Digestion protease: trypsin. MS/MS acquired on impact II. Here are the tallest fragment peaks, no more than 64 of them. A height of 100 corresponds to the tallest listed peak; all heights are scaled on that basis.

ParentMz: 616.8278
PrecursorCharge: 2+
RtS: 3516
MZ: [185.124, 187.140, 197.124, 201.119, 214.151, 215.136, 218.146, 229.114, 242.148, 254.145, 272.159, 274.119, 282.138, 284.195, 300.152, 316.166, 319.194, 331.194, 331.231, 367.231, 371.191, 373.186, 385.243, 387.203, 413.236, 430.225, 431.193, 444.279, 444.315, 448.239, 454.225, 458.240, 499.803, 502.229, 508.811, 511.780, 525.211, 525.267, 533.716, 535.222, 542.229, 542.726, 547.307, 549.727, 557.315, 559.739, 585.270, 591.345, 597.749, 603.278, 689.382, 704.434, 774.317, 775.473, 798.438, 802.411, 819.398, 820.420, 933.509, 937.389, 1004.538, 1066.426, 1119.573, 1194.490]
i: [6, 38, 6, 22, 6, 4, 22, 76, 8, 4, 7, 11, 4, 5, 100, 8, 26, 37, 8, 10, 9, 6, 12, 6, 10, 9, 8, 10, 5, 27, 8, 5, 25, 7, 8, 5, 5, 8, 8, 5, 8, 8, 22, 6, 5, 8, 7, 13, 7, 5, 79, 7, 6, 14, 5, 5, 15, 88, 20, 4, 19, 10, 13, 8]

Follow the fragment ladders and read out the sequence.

For the precursor at m/z 616.8278 in charge state 2+, the neutral mass is 1231.641 Da.

In the y series, reading runs from the C-terminus and begins at water plus a proton (19.018):
y2 218.146: +199.128 = a gap consistent with A + K
y3 319.194: +101.048 = T
y4 448.239: +129.045 = E
y5 547.307: +99.068 = V
y7 689.382: +142.075 = perhaps A + A
y8 820.420: +131.038 = M
y9 933.509: +113.089 = L/I
y10 1004.538: +71.029 = A
y11 1119.573: +115.035 = D
From the last y ion to the intact peptide (MH+): 113.08 = L/I

Series: b; read from: N-terminus; start: a proton (1.007):
b2 229.114: +228.107 = a gap consistent with D + L/I, or E + V, or M + P
b3 300.152: +71.038 = A
b4 413.236: +113.084 = L/I

From these steps alone: LDALM[142.075]VET[199.128]. Each L may be isoleucine.

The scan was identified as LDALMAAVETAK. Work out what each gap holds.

The gap of 142.075 is AA, calculated 142.074.
The gap of 199.128 is AK, calculated 199.132.
The whole peptide comes to 1231.648 Da, against 1231.641 measured.

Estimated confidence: 0.99
Peak annotations:
* 218.146 = y2+
* 319.194 = y3+
* 448.239 = y4+
* 547.307 = y5+
* 689.382 = y7+
* 820.420 = y8+
* 933.509 = y9+
* 1004.538 = y10+
* 1119.573 = y11+
* 229.114 = b2+
* 300.152 = b3+
* 413.236 = b4+
* 430.225 = y4-H2O+
* 802.411 = y8-H2O+
* 272.159 = a3+
* 385.243 = a4+
* 242.148 = internal-AAV
* 274.119 = internal-MAA
* 316.166 = internal-ALM
* 371.191 = internal-AAVE
* 373.186 = internal-MAAV
* 387.203 = internal-ALMA
* 431.193 = internal-DALM